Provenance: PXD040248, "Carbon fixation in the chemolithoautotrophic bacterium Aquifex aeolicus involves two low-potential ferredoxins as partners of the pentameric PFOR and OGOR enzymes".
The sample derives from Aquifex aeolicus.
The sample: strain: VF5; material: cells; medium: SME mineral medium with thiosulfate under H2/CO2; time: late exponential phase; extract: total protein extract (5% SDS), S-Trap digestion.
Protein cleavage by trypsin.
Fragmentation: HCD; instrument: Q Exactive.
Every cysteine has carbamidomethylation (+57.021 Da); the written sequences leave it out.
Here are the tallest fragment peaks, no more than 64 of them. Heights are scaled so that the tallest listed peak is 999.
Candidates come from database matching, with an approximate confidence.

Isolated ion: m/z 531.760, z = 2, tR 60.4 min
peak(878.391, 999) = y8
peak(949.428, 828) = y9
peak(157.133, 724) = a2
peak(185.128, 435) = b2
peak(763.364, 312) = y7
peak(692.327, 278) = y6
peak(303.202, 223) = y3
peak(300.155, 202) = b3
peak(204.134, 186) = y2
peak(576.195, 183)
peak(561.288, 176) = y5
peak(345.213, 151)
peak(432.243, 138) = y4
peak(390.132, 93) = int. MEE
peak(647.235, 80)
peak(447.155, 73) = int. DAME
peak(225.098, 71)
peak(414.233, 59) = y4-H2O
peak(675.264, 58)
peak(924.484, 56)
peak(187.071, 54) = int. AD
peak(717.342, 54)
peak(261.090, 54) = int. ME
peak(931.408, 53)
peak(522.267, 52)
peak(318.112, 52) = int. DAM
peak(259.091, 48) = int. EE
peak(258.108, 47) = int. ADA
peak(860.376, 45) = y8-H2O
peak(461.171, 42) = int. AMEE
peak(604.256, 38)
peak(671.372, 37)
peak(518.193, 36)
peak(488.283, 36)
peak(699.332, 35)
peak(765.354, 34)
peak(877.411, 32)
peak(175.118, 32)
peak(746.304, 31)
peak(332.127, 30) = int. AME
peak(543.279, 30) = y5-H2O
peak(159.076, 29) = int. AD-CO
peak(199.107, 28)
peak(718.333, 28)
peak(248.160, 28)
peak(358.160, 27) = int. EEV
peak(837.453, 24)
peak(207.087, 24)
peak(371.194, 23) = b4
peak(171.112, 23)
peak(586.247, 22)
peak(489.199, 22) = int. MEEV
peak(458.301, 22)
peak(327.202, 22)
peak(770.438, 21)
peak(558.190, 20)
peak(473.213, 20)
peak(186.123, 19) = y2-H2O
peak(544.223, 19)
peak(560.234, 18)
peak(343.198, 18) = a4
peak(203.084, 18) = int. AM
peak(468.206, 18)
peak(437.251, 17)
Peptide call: IADAMEEVGK
Chance of being right: 0.99
Molecular formula: C44H75N11O17S
Bonds covered: 8 of 9
Protein: Chaperonin GroEL (groEL, O67943)
Location: 162-171
Species: Aquifex aeolicus
Measured neutral mass: 1061.505 Da